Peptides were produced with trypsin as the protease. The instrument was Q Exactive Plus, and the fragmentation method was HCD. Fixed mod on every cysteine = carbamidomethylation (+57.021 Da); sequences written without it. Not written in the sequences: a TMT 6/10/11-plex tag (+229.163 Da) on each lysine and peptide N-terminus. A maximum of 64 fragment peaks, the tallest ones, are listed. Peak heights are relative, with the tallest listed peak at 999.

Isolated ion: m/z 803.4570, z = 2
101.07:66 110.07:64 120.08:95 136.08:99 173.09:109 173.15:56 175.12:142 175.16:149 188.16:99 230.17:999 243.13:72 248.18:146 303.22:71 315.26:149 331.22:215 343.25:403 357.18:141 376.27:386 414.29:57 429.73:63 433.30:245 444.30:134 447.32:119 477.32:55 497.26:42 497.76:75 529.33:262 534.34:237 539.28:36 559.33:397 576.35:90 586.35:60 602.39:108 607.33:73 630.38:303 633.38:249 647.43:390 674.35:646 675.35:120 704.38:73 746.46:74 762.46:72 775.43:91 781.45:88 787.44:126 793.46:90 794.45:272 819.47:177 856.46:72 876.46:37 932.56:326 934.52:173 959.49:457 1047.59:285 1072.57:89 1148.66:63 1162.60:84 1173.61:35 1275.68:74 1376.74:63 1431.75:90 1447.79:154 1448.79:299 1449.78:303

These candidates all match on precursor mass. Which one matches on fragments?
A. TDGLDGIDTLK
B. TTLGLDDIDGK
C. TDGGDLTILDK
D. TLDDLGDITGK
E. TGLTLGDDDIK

D, which is TLDDLGDITGK. Matched b and y ions stand at 3 for A, 5 for B, 3 for C, 18 for D and 3 for E.

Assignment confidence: near certain
Matched peaks: 230.17 cleaved tag, 303.22 a1, 331.22 b1, 376.27 y1, 433.30 y2, 444.30 b2, 534.34 y3, 559.33 b3, 647.43 y4, 674.35 b4, 762.46 y5, 787.44 b5, 794.45 p-H2O 2+, 819.47 y6, 932.56 y7, 959.49 b7, 1047.59 y8, 1072.57 b8, 1162.60 y9, 1173.61 b9, 1275.68 y10